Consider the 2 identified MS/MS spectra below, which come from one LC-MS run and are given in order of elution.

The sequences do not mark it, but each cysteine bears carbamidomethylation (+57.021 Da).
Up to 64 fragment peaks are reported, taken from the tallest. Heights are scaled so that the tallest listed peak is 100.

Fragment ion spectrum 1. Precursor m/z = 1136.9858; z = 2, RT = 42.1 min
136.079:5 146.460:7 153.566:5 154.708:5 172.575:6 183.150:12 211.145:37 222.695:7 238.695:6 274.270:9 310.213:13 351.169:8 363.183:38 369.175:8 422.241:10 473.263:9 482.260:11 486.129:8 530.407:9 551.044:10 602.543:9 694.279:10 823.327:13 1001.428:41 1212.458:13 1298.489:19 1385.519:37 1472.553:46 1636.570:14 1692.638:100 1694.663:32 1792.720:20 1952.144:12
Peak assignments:
mz,ion
136.079,immonium Y
183.150,PL-CO internal
211.145,PL internal
310.213,PLV internal
351.169,b4-H2O
363.183,y3
369.175,b4
482.260,b5
694.279,y6
823.327,y7
1001.428,y19 2+
1298.489,y12
1385.519,y13
1472.553,y14
1692.638,y16
Matches: {"[Acetyl]-SAAPLVGYSSSGSEDESEDGMR": "highly likely, 90%"}
Precursor mass error: +5.8 ppm

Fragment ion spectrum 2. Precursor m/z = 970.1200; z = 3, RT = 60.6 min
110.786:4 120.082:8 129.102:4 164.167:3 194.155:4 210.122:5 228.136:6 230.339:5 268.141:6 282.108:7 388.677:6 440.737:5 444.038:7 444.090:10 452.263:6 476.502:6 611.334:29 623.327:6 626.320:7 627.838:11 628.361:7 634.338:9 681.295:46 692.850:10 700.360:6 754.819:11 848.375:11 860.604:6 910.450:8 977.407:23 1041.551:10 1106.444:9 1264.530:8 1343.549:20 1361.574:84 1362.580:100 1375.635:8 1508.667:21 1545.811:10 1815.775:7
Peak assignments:
mz,ion
120.082,immonium F
129.102,y1-H2O
228.136,LN internal
268.141,b2-NH3
611.334,b5-NH3
626.320,PDSVLN internal
628.361,b5
681.295,y13 2+
754.819,y14 2+
848.375,y8
910.450,b8-NH3
977.407,y9
1106.444,y10
1264.530,y12
1343.549,y13-H2O
1361.574,y13
1362.580,y13 13C
1508.667,y14
Matches: {"QRFPVPDSVLNM[Oxidation]FPGTEEGPEDDSTK": "highly likely, 90%"}
Precursor mass error: +5.1 ppm

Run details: Sample source (organism): Homo sapiens. Peptides were produced with trypsin as the protease. Tandem mass spectra were obtained by HCD.